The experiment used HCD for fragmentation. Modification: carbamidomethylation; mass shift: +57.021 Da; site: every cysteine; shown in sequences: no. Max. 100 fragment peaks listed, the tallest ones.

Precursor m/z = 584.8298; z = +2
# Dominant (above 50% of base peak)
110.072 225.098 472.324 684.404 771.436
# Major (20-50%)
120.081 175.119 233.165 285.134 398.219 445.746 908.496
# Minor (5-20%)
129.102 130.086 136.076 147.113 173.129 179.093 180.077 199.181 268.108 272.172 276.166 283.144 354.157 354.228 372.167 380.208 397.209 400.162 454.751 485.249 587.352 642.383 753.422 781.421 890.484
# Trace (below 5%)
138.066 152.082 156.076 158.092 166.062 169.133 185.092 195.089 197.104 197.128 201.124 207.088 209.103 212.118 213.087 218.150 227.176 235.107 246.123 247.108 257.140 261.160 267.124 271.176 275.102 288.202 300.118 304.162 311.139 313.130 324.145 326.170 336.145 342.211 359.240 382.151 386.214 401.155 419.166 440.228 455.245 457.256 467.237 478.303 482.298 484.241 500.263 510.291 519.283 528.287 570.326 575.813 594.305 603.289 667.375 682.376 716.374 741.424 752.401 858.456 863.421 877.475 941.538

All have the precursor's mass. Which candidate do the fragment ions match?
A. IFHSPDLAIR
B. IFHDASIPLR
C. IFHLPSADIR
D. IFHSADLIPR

A, which is IFHSPDLAIR.

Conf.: 0.99
Fragment assignments: 110.072 (immonium H), 120.081 (immonium F), 158.092 (y1-NH3), 175.119 (y1), 185.092 (internal-SP), 197.104 (internal-HS-CO), 207.088 (internal-HS-H2O), 213.087 (internal-PD), 225.098 (internal-HS), 233.165 (a2), 257.140 (internal-FH-CO), 261.160 (b2), 271.176 (y2-NH3), 285.134 (internal-FH), 288.202 (y2), 300.118 (internal-SPD), 326.170 (internal-PDL), 342.211 (y3-NH3), 354.157 (internal-FHS-H2O), 359.240 (y3), 372.167 (internal-FHS), 380.208 (b3-H2O), 397.209 (internal-PDLA), 398.219 (b3), 445.746 (y8-H2O^2+), 454.751 (y8^2+), 457.256 (a4), 467.237 (b4-H2O), 472.324 (y4), 485.249 (b4), 510.291 (internal-PDLAI), 519.283 (y9-H2O^2+), 528.287 (y9^2+), 570.326 (y5-NH3), 587.352 (y5), 667.375 (y6-NH3), 684.404 (y6), 753.422 (y7-H2O), 771.436 (y7), 890.484 (y8-H2O), 908.496 (y8)